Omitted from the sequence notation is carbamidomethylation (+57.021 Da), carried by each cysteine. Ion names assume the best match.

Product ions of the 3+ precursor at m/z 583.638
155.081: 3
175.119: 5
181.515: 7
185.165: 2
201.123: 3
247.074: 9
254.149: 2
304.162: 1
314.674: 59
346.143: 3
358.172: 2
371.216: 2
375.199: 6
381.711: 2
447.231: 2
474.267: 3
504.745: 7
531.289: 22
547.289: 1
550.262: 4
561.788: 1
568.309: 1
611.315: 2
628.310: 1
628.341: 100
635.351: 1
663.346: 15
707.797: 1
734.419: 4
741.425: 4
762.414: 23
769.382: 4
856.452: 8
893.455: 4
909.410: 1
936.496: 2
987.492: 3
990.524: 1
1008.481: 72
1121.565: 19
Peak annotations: 175.119 = y1; 304.162 = y2; 375.199 = y3; 474.267 = y4; 531.289 = y5; 628.341 = y6; 314.674 = y6^2+; 741.425 = y7; 371.216 = y7^2+; 856.452 = y8; 987.492 = y9; 550.262 = b4; 663.346 = b5; 762.414 = b6; 381.711 = b6^2+; 893.455 = b7; 447.231 = b7^2+; 1008.481 = b8; 504.745 = b8^2+; 1121.565 = b9; 358.172 = y3-NH3; 611.315 = y6-NH3; 635.351 = a5; 734.419 = a6; 155.081 = int(PG); 247.074 = int(MD); 254.149 = int(PGV); 346.143 = int(VMD)
Putative peptide: YRTELVMDIPGVAER
Certainty: high
PTMs: none
Cleavages seen: 11 of 14
From protein: Uncharacterized protein (CHLRE_01g025400v5, A0A2K3E6E5)
Location: 647-661
Species: Chlamydomonas reinhardtii

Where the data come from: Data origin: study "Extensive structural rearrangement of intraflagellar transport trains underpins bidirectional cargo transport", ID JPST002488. The sample is from Chlamydomonas reinhardtii. The sample: strain: CC-4422 (dhc1b-3, mt+); genotype: dhc1b-3 temperature-sensitive dynein-2 heavy chain mutant; material: cilia; treatment: 34 °C for 10 hours, in situ DSSO cross-linking; medium: Tris-acetate-phosphate (TAP); extract: DSSO cross-linked peptides, size exclusion chromatography fraction; fraction: SEC C4. The peptides result from digestion with trypsin. Acquisition instrument: Orbitrap Eclipse.